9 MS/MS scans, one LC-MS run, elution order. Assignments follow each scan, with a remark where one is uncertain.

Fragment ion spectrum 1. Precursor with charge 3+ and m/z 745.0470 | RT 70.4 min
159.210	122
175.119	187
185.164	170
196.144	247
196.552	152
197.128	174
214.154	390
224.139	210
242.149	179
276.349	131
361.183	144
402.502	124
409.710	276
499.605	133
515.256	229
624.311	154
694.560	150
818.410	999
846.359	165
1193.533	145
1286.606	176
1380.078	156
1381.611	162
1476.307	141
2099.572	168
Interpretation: QLIVGVNKMDSTEPPYSQAR (confidence 90%)
Backbone bonds with an ion: 6 of 19; Stretches of unproven order: Q1-L2, I3-K8, M9-E13, Y16-A19
Peak labels:
175.119  y1
624.311  y5
361.183  y6^2
818.410  y7
409.710  y7^2
1381.611  y12
242.149  b2
224.139  b2-18
214.154  a2

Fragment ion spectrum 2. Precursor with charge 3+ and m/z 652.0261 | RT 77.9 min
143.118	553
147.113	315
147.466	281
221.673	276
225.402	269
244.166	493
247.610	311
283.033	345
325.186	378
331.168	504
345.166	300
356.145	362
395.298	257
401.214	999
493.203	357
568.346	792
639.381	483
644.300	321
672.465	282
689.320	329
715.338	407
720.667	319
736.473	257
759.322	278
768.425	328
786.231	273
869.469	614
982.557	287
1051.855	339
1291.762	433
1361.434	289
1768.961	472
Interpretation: VAPEEHPVLLTEAPLNPK (confidence 90%)
Backbone bonds with an ion: 8 of 17; Stretches of unproven order: V1-H6, P7-L9, P14-N16
Peak labels:
147.113  y1
244.166  y2
568.346  y5
639.381  y6
768.425  y7
869.469  y8
982.557  y9
1291.762  y12
143.118  a2
325.186  int PLN
356.145  int PEE
493.203  int PEEH

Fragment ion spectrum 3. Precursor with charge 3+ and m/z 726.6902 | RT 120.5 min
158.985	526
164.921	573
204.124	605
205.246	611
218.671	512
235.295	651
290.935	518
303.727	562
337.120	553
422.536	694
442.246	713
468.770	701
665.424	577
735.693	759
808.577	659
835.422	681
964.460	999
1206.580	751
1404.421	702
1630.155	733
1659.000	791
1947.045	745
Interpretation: VREFTMAEIEHFVDPTEK (confidence 60%)
Peak labels:
835.422  b7
964.460  b8
1206.580  b10

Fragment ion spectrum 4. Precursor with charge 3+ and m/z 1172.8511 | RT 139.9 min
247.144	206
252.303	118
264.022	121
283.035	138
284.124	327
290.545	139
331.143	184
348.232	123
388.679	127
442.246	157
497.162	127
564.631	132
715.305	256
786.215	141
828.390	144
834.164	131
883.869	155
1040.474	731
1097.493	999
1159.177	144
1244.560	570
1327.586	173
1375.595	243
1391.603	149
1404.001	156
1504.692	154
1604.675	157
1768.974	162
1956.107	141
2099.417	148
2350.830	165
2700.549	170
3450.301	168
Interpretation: VFPADLDQTAMHGESSYYIM(+15.99)FGPDIC(+57.02)GYSTK (confidence 75%); else VFPADLDQTAM(+15.99)HGESSYYIMFGPDIC(+57.02)GYSTK (confidence 15%)
Peak labels (first sequence):
715.305  y6
828.390  y7
1040.474  y9
1097.493  y10
1244.560  y11
1391.603  y12
1504.692  y13
247.144  b2
284.124  int PAD
331.143  int IC(+57.02)G

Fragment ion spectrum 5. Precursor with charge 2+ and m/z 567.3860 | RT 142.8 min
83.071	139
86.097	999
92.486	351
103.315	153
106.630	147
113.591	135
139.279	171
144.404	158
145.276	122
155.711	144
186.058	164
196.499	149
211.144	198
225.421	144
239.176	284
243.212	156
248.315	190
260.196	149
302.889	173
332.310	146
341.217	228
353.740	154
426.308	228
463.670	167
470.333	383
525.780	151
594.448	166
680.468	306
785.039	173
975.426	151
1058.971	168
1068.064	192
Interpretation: LGLGIPLPLLK (confidence 90%)
Backbone bonds with an ion: 4 of 10; Stretches of unproven order: L1-G4, P6-L7, P8-L9, L10-K11
Peak labels:
260.196  y2
470.333  y4
680.468  y6
341.217  b4
86.097  immonium L/I

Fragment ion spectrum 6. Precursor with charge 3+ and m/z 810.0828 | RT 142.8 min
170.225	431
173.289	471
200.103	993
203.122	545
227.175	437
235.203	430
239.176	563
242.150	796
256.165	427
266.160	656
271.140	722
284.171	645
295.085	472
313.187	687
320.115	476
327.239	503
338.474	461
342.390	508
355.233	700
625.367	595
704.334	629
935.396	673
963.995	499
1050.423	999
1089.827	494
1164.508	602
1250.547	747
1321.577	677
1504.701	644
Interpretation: IGIAAQALGIAQASLDC(+57.02)AADYAHK (confidence 85%)
Backbone bonds with an ion: 8 of 23; Stretches of unproven order: I1-A4, A5-A7, L8-Q12, S14-L15, C17-A18, A19-A22, H23-K24
Peak labels:
284.171  y2
704.334  y6
935.396  y8
1050.423  y9
1250.547  y11
1321.577  y12
355.233  b4
625.367  b7
266.160  y2-18
327.239  a4
242.150  int GIA
256.165  int IAA
271.140  int AAQ
313.187  int QAL

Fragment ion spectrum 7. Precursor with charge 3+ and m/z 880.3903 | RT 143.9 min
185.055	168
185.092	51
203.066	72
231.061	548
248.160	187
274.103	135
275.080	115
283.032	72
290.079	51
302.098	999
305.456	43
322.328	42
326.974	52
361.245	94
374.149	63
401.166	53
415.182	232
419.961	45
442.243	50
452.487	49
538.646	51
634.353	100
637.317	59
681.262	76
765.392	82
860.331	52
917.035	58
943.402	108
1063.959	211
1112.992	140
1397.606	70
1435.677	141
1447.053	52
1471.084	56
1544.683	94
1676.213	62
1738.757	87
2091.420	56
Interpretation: DDAIVC(+57.02)NIGHFDC(+57.02)EIDMSWLTK (confidence 90%)
Backbone bonds with an ion: 10 of 21; Stretches of unproven order: V5-I8, G9-H10, D12-D16, S18-W19, T21-K22
Peak labels:
248.160  y2
361.245  y3
634.353  y5
765.392  y6
1397.606  y11
1544.683  y12
1738.757  y14
1112.992  y18^2
231.061  b2
302.098  b3
415.182  b4
203.066  a2
274.103  a3
275.080  int C(+57.02)N
290.079  int C(+57.02)E
374.149  int VC(+57.02)N

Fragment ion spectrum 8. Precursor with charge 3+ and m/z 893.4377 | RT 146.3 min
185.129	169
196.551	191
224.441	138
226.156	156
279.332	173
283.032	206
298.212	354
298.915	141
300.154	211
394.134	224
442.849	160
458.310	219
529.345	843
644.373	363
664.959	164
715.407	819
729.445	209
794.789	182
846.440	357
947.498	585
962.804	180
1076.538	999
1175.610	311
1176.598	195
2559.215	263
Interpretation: LALADAGDTVEDANFVETMADAGILR (confidence 90%)
Backbone bonds with an ion: 10 of 25; Stretches of unproven order: L1-A2, A4-F15, G23-R26
Peak labels:
458.310  y4
529.345  y5
644.373  y6
715.407  y7
846.440  y8
947.498  y9
1076.538  y10
1175.610  y11
185.129  b2
298.212  b3
300.154  int LAD

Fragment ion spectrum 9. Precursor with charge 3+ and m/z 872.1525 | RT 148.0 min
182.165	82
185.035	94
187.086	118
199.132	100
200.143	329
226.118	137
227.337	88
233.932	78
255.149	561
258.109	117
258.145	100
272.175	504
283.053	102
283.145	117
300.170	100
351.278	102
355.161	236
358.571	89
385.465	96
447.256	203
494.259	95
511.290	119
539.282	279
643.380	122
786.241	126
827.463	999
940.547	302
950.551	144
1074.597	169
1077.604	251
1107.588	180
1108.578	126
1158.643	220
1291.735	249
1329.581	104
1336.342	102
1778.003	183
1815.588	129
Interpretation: WLPAGEALLQMITIHLPSPVTAQK (confidence 90%)
Backbone bonds with an ion: 7 of 23; Stretches of unproven order: W1-L2, P3-I12, T13-I14, P17-S18, P19-V20, T21-K24
Peak labels:
447.256  y4
643.380  y6
827.463  y8
940.547  y9
1077.604  y10
1291.735  y12
300.170  b2
258.145  y2-17
272.175  a2
226.118  int PAG
258.109  int AGE
355.161  int PAGE
539.282  int PAGEAL

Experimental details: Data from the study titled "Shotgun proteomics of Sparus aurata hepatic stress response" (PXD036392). Organism(s): Sparus aurata. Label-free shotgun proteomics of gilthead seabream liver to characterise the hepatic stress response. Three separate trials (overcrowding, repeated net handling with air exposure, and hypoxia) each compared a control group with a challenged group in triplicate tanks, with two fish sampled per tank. Liver proteins extracted in urea/thiourea/CHAPS, cleaned up, SP3 digestion with Trypsin/LysC; 500 ng peptides on nanoLC (50 cm C18 EASY-Spray) coupled to Q Exactive, positive-mode DDA top-10 HCD, label-free. Recorded for this sample: material: liver; trial: net handling; time: 45 days. The digesting enzyme was trypsin. The mass spectrometer was Q Exactive.